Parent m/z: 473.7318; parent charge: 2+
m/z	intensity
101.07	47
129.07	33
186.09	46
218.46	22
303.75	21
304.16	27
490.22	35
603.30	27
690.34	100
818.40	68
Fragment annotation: 304.16 -> y2 | 490.22 -> y4 | 690.34 -> y6 | 818.40 -> y8 | 129.07 -> b2 | 186.09 -> b3 | 101.07 -> a2
Best candidate: GAGASLADER
P(correct): 0.99
Formula: C37H63N13O16 | Mass error: -2.7 ppm | Protein: UDP-N-acetylmuramoyl-tripeptide--D-alanyl-D-alanine ligase (murF, A0A2A5T9Z7) | Organism: Eubacterium maltosivorans | Observed mass: 945.449 Da | Order not fixed by the main ion series: G1-A2, S5-L6, A7-D8, E9-R10

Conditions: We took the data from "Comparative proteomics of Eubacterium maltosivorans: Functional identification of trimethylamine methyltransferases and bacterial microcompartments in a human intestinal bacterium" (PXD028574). The material is from Eubacterium maltosivorans. Sample conditions: material: cells; medium: basal medium with 2.5 g/L peptone and 2.5 g/L yeast extract; time: late exponential phase. Proteolysis was carried out with trypsin. Instrument: Orbitrap Exploris 480 (fragmentation by HCD).